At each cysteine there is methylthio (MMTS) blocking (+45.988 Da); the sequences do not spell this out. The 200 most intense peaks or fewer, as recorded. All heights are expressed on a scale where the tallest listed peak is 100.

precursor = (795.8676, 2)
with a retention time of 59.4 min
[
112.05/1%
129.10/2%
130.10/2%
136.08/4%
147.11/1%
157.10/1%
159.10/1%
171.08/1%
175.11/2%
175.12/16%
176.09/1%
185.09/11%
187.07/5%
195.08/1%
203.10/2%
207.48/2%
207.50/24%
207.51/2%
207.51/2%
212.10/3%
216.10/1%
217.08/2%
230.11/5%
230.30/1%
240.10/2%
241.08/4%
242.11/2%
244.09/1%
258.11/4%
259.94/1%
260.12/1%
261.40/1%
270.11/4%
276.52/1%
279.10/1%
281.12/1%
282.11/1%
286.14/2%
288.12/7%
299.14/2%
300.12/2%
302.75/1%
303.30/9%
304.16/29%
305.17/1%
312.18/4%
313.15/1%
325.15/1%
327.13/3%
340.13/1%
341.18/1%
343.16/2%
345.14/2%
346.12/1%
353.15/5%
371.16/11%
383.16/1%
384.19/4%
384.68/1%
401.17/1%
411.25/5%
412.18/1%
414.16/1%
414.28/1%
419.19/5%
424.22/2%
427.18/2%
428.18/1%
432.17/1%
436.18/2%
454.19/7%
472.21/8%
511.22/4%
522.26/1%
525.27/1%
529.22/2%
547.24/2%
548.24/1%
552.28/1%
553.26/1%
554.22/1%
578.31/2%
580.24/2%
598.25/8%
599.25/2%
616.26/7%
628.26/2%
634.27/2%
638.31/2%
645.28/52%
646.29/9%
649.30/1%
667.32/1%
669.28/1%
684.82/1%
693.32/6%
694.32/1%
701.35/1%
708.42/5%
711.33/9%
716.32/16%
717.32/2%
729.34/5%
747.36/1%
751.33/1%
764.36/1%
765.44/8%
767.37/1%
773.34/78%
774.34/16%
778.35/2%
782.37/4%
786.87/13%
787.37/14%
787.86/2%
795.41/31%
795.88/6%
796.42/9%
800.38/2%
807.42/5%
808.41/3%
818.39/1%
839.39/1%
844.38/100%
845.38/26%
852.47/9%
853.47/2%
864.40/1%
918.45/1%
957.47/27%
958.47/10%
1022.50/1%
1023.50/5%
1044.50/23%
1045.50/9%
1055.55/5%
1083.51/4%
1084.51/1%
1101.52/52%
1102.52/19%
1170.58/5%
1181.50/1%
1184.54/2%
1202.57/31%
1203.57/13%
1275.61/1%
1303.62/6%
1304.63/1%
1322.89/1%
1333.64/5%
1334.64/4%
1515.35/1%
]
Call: ADTTTGSIAGAPEDER (99%)
Modified residues: none | Calculated monoisotopic mass: 1589.7169 Da | Share of listed intensity explained: 67% | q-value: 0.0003 | Protein's organism: Mus musculus | Observed mass: 1589.721 Da
Fragment ions: 175.12 [y1], 304.16 [y2], 419.19 [y3], 645.28 [y5], 716.32 [y6], 773.34 [y7], 844.38 [y8], 957.47 [y9], 1044.50 [y10], 1101.52 [y11], 1202.57 [y12], 1303.62 [y13], 187.07 [b2], 288.12 [b3], 547.24 [b6], 634.27 [b7], 747.36 [b8], 818.39 [b9], 628.26 [y5-NH3], 1083.51 [y11-H2O], 270.11 [b3-H2O], 371.16 [b4-H2O], 472.21 [b5-H2O], 529.22 [b6-H2O], 616.26 [b7-H2O], 729.34 [b8-H2O], 800.38 [b9-H2O], 260.12 [a3], 786.87 [precursor-H2O++], 175.11 [internal TT-CO], 185.09 [internal TT-H2O], 203.10 [internal TT], 217.08 [internal DT], 305.17 [y2 isotope], 548.24 [b6 isotope], 646.29 [y5 isotope], 717.32 [y6 isotope], 774.34 [y7 isotope], 787.37 [precursor-H2O++ isotope], 845.38 [y8 isotope], 958.47 [y9 isotope], 1045.50 [y10 isotope], 1084.51 [y11-H2O isotope], 1102.52 [y11 isotope], 1203.57 [y12 isotope], 1304.63 [y13 isotope]

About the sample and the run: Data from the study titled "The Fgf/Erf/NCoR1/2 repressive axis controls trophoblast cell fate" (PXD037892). The sample was taken from Mus musculus. Recorded for this sample: strain: TSGFP trophoblast stem cell line; material: trophoblast stem cells; genotype: Tbl1x-3xFlag overexpression; treatment: PD0325901; dose: 3 µM; extract: anti-FLAG co-immunoprecipitation of nuclear extract, on-bead digest; method: Q Exactive HF. Digested with trypsin. Spectra were acquired by HCD fragmentation.